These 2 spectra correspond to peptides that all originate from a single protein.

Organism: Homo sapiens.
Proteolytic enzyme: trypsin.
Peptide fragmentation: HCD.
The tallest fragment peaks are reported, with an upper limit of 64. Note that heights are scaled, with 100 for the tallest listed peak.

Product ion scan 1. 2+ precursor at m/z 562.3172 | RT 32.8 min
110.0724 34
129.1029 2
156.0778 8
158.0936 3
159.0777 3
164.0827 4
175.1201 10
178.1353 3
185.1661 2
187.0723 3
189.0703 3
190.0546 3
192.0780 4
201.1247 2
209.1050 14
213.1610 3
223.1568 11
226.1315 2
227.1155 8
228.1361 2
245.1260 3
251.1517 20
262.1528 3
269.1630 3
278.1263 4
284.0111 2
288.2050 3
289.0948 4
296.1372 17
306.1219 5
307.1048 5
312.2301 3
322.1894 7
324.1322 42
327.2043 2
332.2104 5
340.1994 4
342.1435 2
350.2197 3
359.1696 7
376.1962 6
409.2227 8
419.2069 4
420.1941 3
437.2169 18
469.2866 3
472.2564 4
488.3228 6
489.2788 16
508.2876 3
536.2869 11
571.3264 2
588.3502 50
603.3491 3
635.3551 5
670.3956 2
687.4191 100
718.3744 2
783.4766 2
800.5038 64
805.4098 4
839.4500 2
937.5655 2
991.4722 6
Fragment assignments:
175.1201 y1 +R
262.1528 y2 +S
376.1962 y3 +N
489.2788 y4 +I
588.3502 y5 +V
687.4191 y6 +V
800.5038 y7 +L
937.5655 y8 +H
469.2866 y8++
187.0723 b2 +N(+0.98)A
324.1322 b3 +H
437.2169 b4 +L
536.2869 b5 +V
635.3551 b6 +V
158.0936 y1-NH3
245.1260 y2-NH3
359.1696 y3-NH3
472.2564 y4-NH3
571.3264 y5-NH3
670.3956 y6-NH3
783.4766 y7-NH3
306.1219 b3-H2O
307.1048 b3-NH3
419.2069 b4-H2O
420.1941 b4-NH3
159.0777 a2
296.1372 a3
409.2227 a4
508.2876 a5
185.1661 int LV-CO
209.1050 int AH
213.1610 int LV
223.1568 int HL-CO
228.1361 int IN
251.1517 int HL
312.2301 int LVV
322.1894 int AHL
327.2043 int VIN
350.2197 int HLV
110.0724 immonium H
Peptide call: N(+0.98)AHLVVINSR - secure, 99%

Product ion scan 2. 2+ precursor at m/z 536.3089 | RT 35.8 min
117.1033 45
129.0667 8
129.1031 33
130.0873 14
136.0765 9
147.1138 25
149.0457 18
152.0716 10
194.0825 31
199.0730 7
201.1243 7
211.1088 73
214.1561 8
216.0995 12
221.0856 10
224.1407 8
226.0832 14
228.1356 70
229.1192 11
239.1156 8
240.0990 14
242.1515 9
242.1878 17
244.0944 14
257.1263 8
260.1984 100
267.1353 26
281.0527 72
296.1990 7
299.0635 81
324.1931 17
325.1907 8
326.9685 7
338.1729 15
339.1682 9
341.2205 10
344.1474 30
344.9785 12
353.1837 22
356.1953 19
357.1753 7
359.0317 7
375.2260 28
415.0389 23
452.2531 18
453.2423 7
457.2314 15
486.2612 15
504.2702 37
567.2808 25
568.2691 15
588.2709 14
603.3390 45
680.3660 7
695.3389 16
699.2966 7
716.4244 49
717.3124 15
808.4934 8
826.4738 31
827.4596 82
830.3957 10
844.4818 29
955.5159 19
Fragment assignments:
147.1138 y1 +K
260.1984 y2 +L
375.2260 y3 +D
504.2702 y4 +Q(+0.98)
603.3390 y5 +V
716.4244 y6 +L
844.4818 y7 +Q
228.1356 b2 +VQ
356.1953 b3 +Q
129.1031 y1-H2O
130.0873 y1-NH3
242.1878 y2-H2O
486.2612 y4-H2O
826.4738 y7-H2O
827.4596 y7-NH3
955.5159 y8-NH3
211.1088 b2-NH3
339.1682 b3-NH3
452.2531 b4-NH3
680.3660 b6-NH3
201.1243 int VQ(+0.98)-CO
214.1561 int QL-CO
229.1192 int VQ(+0.98)
242.1515 int QL
257.1263 int QQ
341.2205 int QLV
344.1474 int VQ(+0.98)D
457.2314 int LVQ(+0.98)D
Peptide call: VQQLVQ(+0.98)DLK - probable, 95%; else VQQLVEDIK - outside chance, 5%

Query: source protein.
C-type lectin domain family 10 member A (CLEC10A, Q8IUN9).

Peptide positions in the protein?
VQQLVQDLK (153-161), NAHLVVINSR (213-222).

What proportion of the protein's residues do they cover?
Together they cover 19 out of 316 residues (6%).